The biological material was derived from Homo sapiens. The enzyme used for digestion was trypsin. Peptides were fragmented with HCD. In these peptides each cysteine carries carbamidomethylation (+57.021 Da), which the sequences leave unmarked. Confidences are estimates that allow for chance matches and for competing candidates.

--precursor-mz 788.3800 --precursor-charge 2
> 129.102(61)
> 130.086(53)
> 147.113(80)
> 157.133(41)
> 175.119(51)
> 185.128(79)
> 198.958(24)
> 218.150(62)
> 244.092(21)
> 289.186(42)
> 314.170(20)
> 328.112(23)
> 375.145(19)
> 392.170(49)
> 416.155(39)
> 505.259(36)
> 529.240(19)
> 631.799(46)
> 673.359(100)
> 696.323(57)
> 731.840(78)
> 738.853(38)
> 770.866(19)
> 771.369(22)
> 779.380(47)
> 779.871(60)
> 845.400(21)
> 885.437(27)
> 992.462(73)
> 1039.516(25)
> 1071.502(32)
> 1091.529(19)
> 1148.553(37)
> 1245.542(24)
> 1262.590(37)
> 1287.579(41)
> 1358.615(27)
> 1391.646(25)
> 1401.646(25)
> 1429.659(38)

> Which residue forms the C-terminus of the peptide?
Lysine (K)

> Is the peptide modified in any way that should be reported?
None to report.

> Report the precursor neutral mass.
Neutral mass = 2 × (m/z − 1.00728) = 1574.745 Da.

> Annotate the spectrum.
y1 +K	147.113
y2 +A	218.150
y3 +A	289.186
y5 +SE	505.259
y9	992.462
y10 +V	1091.529
y11 +G	1148.553
y12 +N	1262.590
y12++	631.799
y13 +E	1391.646
y13++	696.323
y14++ +A	731.840
b2 +IA	185.128
b3 +E	314.170
b10	1071.502
b12 +SE	1287.579
b13 +A	1358.615
b14 +A	1429.659
y1-H2O	129.102
y1-NH3	130.086
a2	157.133
p-H2O++	779.380
p-NH3++	779.871
int. EN	244.092

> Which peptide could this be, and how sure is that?
1) IAENGVSERDSEAAK (0.99)

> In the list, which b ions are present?
b2, b3, b10, b12, b13 and b14.

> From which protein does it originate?
Histone-lysine N-methyltransferase EHMT1 (EHMT1, Q9H9B1), residues 91 to 105.

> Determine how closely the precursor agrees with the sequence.
Calculated m/z 788.3841 implies an error of -5.2 ppm.

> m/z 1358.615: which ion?
The peak at m/z 1358.615 comes from b13, that is, the first 13 residues (IAENGVSERDSEA), charge 1+.